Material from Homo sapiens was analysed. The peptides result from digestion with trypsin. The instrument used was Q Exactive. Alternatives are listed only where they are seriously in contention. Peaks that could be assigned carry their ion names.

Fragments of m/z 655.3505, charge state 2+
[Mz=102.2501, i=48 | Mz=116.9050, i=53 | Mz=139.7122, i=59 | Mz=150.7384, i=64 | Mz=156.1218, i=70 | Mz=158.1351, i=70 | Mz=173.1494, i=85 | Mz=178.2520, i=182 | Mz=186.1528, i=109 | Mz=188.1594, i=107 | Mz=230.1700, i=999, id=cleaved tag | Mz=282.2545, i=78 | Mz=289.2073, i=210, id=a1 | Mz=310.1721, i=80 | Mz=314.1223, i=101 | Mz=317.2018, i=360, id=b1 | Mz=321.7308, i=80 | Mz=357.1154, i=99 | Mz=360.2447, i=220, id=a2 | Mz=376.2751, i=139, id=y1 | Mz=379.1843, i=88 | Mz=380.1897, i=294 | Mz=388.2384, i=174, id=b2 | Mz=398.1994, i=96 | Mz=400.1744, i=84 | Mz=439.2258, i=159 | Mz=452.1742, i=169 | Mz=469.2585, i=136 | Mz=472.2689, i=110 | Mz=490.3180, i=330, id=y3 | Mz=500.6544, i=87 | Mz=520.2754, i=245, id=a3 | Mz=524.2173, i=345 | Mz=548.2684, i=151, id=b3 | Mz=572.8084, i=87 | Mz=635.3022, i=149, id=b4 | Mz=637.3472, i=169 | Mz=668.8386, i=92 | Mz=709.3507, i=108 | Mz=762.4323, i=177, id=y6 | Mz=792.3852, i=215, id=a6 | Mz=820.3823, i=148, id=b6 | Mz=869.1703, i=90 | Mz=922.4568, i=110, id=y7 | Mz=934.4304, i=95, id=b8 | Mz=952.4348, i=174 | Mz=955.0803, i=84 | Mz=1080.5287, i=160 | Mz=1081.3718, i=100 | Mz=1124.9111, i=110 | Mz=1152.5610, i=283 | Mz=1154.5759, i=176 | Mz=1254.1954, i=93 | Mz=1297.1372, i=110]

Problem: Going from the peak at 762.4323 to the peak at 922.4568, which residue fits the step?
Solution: The observed gap, 160.0245, agrees with the residue mass of cysteine (C) with carbamidomethylation, 160.0306.

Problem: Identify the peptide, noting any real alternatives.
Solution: [TMT6plex]-SAC[Carbamidomethyl]SGQGGK[TMT6plex]
Conf.: confident, 99%
Other possibilities: n/a

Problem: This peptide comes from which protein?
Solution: DnaJ homolog subfamily A member 2 (DNAJA2, O60884), residues 144 to 152.

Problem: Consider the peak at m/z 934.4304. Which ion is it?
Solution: mz=934.4304; ion=b8; description=the first 8 residues (SACSGQGG), charge 1+

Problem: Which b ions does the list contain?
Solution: b1, b2, b3, b4, b6 and b8.

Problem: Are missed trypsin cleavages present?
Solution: No, none.